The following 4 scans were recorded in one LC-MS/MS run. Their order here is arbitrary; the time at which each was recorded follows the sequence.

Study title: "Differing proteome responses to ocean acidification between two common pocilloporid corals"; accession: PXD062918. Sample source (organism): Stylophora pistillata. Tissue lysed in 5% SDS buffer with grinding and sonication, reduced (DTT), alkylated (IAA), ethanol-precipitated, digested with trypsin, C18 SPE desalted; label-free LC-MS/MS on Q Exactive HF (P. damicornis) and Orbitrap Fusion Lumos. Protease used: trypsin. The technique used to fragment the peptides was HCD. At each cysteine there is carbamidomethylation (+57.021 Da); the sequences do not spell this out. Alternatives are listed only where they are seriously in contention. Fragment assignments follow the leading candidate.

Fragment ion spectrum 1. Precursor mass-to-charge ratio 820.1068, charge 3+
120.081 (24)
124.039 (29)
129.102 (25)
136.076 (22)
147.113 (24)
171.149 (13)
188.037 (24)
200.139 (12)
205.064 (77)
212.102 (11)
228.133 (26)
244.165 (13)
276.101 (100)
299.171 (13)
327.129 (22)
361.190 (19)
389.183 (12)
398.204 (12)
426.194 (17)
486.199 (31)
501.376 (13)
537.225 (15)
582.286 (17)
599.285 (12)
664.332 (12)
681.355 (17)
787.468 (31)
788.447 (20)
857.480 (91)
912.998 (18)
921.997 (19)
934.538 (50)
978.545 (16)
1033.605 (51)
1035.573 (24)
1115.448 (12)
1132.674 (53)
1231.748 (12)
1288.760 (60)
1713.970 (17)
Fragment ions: imm(F) 120.081, y1-H2O 129.102, y1 147.113, int(LN-CO) 200.139, b2 205.064, b3-CH4SO 212.102, int(LN) 228.133, b3 276.101, int(ALN) 299.171, int(PDN) 327.129, a4 361.190, b4 389.183, b5-NH3 486.199, y4 501.376, int(PDNVGV) 582.286, b6-NH3 599.285, b7-CH4SO 681.355, y7 787.468, y16(2+) 857.480, y17-H2O(2+) 912.998, y17(2+) 921.997, y8 934.538, y18(2+) 978.545, y9 1033.605, y19(2+) 1035.573, y10 1132.674, y11 1231.748, y12 1288.760, y16 1713.970
Shortlist: {"GM(+15.99)ALNLEPDNVGVVVFGNDKLIK": "99%"}
Eluted at 67.0 min

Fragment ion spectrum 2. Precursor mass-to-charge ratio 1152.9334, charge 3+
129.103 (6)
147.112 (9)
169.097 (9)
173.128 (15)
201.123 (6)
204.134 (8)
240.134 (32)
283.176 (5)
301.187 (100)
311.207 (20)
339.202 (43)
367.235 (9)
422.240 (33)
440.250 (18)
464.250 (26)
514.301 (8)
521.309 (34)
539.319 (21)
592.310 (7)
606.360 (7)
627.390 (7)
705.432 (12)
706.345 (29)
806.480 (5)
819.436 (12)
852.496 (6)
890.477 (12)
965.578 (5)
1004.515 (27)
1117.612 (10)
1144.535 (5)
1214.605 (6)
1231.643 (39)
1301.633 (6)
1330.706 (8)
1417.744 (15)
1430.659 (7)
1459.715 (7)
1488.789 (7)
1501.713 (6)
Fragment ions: y1-H2O 129.103, y1 147.112, int(PA) 169.097, a2 173.128, b2 201.123, y2 204.134, int(PAA) 240.134, y3-H2O 283.176, y3 301.187, int(VPAA) 339.202, int(VPGI) 367.235, b5-H2O 422.240, b5 440.250, y4 464.250, int(PGIVF) 514.301, b6-H2O 521.309, b6 539.319, y5 592.310, int(PGIVFL) 627.390, y6 706.345, b9 806.480, y7 819.436, y8 890.477, y9 1004.515, y10 1117.612, y11-NH3 1214.605, y11 1231.643, y12 1330.706, y13 1417.744, y28(2+) 1459.715, y14 1488.789
Shortlist: {"TVPAAVPGIVFLSGGQSEEEASVNLNAINQYPGK": "90%"}
Eluted at 71.9 min

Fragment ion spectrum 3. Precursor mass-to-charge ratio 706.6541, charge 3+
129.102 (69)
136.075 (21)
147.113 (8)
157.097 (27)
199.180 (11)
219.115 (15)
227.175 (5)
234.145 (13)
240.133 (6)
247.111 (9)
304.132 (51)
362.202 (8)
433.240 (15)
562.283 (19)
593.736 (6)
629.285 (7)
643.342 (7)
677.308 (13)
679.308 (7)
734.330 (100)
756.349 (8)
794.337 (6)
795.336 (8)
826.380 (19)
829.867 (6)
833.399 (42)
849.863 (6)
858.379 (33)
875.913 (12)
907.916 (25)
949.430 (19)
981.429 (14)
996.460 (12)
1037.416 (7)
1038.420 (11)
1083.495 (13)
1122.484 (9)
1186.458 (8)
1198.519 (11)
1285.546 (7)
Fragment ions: a2 129.102, imm(Y) 136.075, y1 147.113, b2 157.097, int(VM(+15.99)-CO) 219.115, y2 234.145, b3-CH4SO 240.133, int(VM(+15.99)) 247.111, b3 304.132, y3 362.202, y4 433.240, y5 562.283, y6 677.308, y7 734.330, y14(2+) 756.349, y16-CH4SO(2+) 826.380, y15(2+) 829.867, y8 833.399, y16-NH3(2+) 849.863, y16(2+) 858.379, y17-CH4SO(2+) 875.913, y17(2+) 907.916, y18-CH4SO(2+) 949.430, y18(2+) 981.429, y9 996.460, y10 1083.495, b11 1122.484, y11 1198.519, b12 1285.546
Shortlist: {"GVM(+15.99)VGM(+15.99)GQKDSYVGDEAQSK": "99%"}
Eluted at 14.0 min

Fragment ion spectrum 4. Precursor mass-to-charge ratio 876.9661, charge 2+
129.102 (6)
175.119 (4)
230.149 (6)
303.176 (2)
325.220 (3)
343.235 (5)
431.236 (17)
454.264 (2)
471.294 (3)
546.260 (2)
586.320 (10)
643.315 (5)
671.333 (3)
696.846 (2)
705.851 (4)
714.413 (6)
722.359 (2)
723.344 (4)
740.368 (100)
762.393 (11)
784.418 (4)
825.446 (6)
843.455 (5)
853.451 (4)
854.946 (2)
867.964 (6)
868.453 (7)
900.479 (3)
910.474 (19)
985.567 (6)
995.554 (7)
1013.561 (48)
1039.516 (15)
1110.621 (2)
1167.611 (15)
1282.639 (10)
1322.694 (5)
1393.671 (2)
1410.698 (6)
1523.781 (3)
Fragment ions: y1 175.119, b2 230.149, y2 303.176, b3-H2O 325.220, b3 343.235, y3 431.236, b4-NH3 454.264, b4 471.294, y4 546.260, b5 586.320, y5 643.315, y12-H2O(2+) 696.846, y12(2+) 705.851, b6 714.413, y6-H2O 722.359, y6-NH3 723.344, y6 740.368, y13(2+) 762.393, b7-H2O 825.446, b7 843.455, y7 853.451, precursor-H2O(2+) 867.964, precursor-NH3(2+) 868.453, b8 900.479, y8 910.474, a9 985.567, b9-H2O 995.554, b9 1013.561, y9 1039.516, b10 1110.621, y10 1167.611, y11 1282.639, b12 1322.694, y12-NH3 1393.671, y12 1410.698, y13 1523.781
Shortlist: {"TKIQDKEGIPPDQQR": "99%"}
Eluted at 7.4 min